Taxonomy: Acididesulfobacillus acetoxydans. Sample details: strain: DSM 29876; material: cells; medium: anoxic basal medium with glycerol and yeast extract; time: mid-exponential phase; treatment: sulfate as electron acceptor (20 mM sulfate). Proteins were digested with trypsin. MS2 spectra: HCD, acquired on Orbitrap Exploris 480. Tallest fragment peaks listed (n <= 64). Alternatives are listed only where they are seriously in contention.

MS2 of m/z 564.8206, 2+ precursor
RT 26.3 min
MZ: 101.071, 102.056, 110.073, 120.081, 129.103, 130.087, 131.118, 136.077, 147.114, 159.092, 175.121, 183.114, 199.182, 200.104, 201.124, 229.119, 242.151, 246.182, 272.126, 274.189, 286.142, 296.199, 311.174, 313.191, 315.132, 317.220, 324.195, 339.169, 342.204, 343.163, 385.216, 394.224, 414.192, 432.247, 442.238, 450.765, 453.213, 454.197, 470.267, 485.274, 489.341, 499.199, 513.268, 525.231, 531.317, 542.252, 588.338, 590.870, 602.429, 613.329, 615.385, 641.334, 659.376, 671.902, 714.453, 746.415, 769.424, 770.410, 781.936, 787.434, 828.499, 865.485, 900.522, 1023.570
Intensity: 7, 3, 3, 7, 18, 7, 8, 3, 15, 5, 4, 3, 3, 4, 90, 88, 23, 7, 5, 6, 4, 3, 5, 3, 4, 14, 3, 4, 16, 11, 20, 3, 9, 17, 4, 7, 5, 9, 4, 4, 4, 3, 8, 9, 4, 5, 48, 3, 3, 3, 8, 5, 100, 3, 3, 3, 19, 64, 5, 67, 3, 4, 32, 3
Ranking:
#1 DLIQAGVDAVK (prob. 99%)
Modified residues: none
Calculated mass: 1127.6186 Da
Intensity explained: 81%
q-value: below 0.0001
Source protein: Inosine-5'-monophosphate dehydrogenase (guaB, A0A8S0VY11)
Position in protein: 285-295
Species: Acididesulfobacillus acetoxydans
Neutral mass: 1127.627 Da
Matched peaks:
ion	m/z
y1 +K	147.114
y2 +V	246.182
y3 +A	317.220
y4 +D	432.247
y5 +V	531.317
y6 +G	588.338
y7 +A	659.376
y8 +Q	787.434
y8++	394.224
y9 +I	900.522
y9++	450.765
b2 +DL	229.119
b3 +I	342.204
b4 +Q	470.267
y1-H2O	129.103
y1-NH3	130.087
y8-H2O	769.424
y8-NH3	770.410
y8-H2O++	385.216
b3-H2O	324.195
a2	201.124
internal-QA	200.104
internal-IQ	242.151
internal-GVD	272.126
internal-VDA	286.142
internal-IQA	313.191
internal-AGVD	343.163
Q immonium	101.071